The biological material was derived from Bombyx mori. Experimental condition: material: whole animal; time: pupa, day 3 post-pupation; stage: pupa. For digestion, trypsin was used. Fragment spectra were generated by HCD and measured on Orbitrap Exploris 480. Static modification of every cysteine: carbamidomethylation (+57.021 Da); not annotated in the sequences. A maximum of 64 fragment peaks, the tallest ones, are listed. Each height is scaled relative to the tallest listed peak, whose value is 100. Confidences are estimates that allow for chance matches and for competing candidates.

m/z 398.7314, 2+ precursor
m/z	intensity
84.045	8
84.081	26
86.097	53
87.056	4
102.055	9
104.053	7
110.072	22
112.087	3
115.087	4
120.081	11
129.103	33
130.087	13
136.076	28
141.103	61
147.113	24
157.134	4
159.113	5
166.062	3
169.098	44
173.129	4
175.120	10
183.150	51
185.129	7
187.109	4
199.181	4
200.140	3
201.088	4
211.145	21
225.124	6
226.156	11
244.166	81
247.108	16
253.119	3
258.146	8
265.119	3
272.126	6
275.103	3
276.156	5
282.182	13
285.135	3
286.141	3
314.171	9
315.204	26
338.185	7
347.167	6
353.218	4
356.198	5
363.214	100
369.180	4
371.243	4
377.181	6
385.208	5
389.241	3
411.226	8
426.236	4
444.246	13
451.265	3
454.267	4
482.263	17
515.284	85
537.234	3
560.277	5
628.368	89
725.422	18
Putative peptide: APLAEAPK, probability 99%
Formula: C36H61N9O11; Calculated mass: 795.4491 Da; Matched intensity: 81%; Protein: transketolase (692848, Q2F645); Observed mass: 795.448 Da; Order taken from the database: none
Peak assignments:
| m/z | ion |
|---|---|
| 147.11 | y1 |
| 244.17 | y2 |
| 315.20 | y3 |
| 444.25 | y4 |
| 515.28 | y5 |
| 258.15 | y5^2+ |
| 628.37 | y6 |
| 725.42 | y7 |
| 363.21 | y7^2+ |
| 169.10 | b2 |
| 282.18 | b3 |
| 353.22 | b4 |
| 482.26 | b5 |
| 129.10 | y1-H2O |
| 130.09 | y1-NH3 |
| 226.16 | y2-H2O |
| 426.24 | y4-H2O |
| 141.10 | a2 |
| 454.27 | a5 |
| 157.13 | internal LA-CO |
| 183.15 | internal PL-CO |
| 185.13 | internal LA |
| 201.09 | internal AE |
| 211.15 | internal PL |
| 272.13 | internal AEA |
| 314.17 | internal LAE |
| 369.18 | internal AEAP |
| 385.21 | internal LAEA |
| 411.23 | internal PLAE |
| 84.05 | imm. E-H2O |
| 84.08 | imm. K-NH3 |
| 86.10 | imm. L/I |
| 102.06 | imm. E |